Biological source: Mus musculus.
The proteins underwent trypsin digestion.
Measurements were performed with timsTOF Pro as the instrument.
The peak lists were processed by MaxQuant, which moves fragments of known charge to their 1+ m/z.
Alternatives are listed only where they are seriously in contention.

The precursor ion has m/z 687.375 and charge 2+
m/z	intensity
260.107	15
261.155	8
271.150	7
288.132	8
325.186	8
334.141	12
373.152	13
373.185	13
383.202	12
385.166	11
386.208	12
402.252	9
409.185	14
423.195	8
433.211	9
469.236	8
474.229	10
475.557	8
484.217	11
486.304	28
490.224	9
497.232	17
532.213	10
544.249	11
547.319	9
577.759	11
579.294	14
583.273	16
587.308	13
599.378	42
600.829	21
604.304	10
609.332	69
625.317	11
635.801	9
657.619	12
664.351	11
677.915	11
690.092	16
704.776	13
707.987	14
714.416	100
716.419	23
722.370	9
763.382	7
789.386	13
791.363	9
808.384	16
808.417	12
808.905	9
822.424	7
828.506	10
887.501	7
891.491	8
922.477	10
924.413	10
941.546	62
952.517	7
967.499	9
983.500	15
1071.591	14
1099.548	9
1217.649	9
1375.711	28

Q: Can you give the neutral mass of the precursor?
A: 1372.735 Da, i.e. (m/z − 1.00728) × 2.

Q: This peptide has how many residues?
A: Number of residues: 12.

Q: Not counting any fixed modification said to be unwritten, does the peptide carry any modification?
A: No, there is none to report.

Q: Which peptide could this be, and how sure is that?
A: GVEFNIDLPNKK (prob. 99%)

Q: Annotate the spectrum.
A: 325.19: internal-LPN, 433.21: b4, 486.30: y4, 609.33: y10++, 714.42: y6, 941.55: y8, 967.50: b9-H2O, 1071.59: y9-NH3, 1099.55: b10, 1217.65: y10